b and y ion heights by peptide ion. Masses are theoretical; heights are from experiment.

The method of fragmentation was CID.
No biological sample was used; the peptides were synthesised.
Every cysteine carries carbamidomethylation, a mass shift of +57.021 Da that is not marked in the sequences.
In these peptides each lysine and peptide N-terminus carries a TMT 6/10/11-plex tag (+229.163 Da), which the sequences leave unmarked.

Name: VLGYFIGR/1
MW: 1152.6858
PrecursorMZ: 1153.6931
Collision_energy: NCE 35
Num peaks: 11
329.2386 3 b1
442.3227 13 b2
492.2929 3 y4
499.3441 23 b3
655.3562 3 y5
662.4075 54 b4
712.3777 9 y6
809.4759 100 b5
825.4617 5 y7
922.5599 78 b6
979.5814 53 b7

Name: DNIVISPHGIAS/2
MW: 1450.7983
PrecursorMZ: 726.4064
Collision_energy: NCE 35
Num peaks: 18
290.1711 1 y3
345.1971 2 b1
459.2401 2 b2
484.2514 5 y5
553.3138 27 b8^2
572.3242 8 b3
581.8245 100 b9^2
638.3666 79 b10^2
668.3362 9 y7
671.3926 11 b4
673.8851 67 b11^2
781.4203 2 y8
784.4766 22 b5
871.5087 28 b6
880.4887 2 y9
968.5614 2 b7
1105.6204 3 b8
1107.6157 1 y11

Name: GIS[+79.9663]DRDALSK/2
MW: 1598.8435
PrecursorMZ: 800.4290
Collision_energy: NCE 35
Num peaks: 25
287.1917 3 b1
376.2757 57 y1
400.2757 12 b2
459.7821 8 y6^2
463.3078 8 y2
477.2182 3 b6^2
517.2956 5 y7^2
567.2741 2 b3
569.2787 8 b8^2
576.3918 6 y3
600.7948 8 y8^2
612.7948 31 b9^2
647.4290 100 y4
657.3368 7 y9^2
682.3010 54 b4
762.4559 27 y5
838.4022 8 b5
918.5570 78 y6
953.4291 60 b6
1024.4662 6 b7
1033.5840 23 y7
1137.5503 5 b8
1200.5823 8 y8
1224.5823 19 b9
1313.6664 3 y9

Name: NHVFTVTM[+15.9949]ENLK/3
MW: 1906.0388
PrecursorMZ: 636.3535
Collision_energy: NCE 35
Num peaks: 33
290.6739 4 b3^2
302.2050 2 y3^2
344.2131 1 b1
364.2081 7 b4^2
366.7263 1 y4^2
376.2757 66 y1
414.7319 17 b5^2
440.2440 6 y5^2
464.2661 11 b6^2
481.2720 13 b2
489.3598 26 y2
490.7679 19 y6^2
514.7900 12 b7^2
540.3021 6 y7^2
580.3405 18 b3
588.3077 24 b8^2
590.8259 6 y8^2
603.4027 45 y3
652.8290 37 b9^2
664.3601 3 y9^2
709.8504 63 b10^2
713.8943 1 y10^2
727.4089 13 b4
732.4453 29 y4
766.3925 100 b11^2
782.4238 1 y11^2
828.4565 9 b5
879.4807 15 y5
927.5250 25 b6
980.5284 18 y6
1028.5726 6 b7
1079.5968 3 y7
1180.6445 2 y8

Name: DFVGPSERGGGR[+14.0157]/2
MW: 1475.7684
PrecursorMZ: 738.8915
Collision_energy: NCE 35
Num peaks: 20
345.1971 9 b1
360.1990 3 y4
443.7281 1 y9^2
492.2656 4 b2
493.2623 2 y10^2
516.3001 4 y5
566.7965 100 y11^2
591.3340 6 b3
644.8278 7 b11^2
645.3427 2 y6
648.3555 3 b4
732.3748 1 y7
829.4275 2 y8
832.4402 1 b6
886.4490 4 y9
961.4828 7 b7
985.5174 1 y10
1117.5840 1 b8
1132.5858 8 y11
1288.6483 2 b11

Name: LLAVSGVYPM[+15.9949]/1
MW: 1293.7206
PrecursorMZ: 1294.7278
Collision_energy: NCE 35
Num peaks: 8
456.3383 3 b2
527.3754 6 b3
626.4438 10 b4
713.4759 7 b5
770.4974 12 b6
869.5658 47 b7
1032.6292 100 b8
1129.6819 5 b9

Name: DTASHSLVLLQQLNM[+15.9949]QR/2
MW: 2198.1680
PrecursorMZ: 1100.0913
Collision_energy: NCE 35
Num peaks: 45
345.1971 11 b1
446.2448 9 b2
450.2129 7 y3
517.2819 13 b3
523.7742 2 y8^2
564.2559 10 y4
577.3243 2 b9^2
604.3140 24 b4
629.8505 1 y10^2
633.8664 2 b10^2
677.3399 11 y5
686.3925 1 y11^2
697.8957 23 b11^2
729.9085 1 y12^2
741.3729 29 b5
761.9250 9 b12^2
798.4379 5 y13^2
805.3985 15 y6
818.4670 5 b13^2
828.4049 21 b6
841.9540 1 y14^2
875.4885 3 b14^2
877.4725 5 y15^2
927.9963 17 y16^2
933.4571 33 y7
941.4890 31 b7
949.0062 12 b15^2
1013.0355 56 b16^2
1040.5574 100 b8
1046.5411 85 y8
1153.6415 47 b9
1159.6252 44 y9
1258.6936 30 y10
1266.7255 45 b10
1371.7777 12 y11
1394.7841 41 b11
1458.8097 23 y12
1522.8427 13 b12
1595.8687 11 y13
1635.9268 10 b13
1682.9006 9 y14
1749.9696 6 b14
1753.9377 9 y15
1854.9855 15 y16
1897.0050 2 b15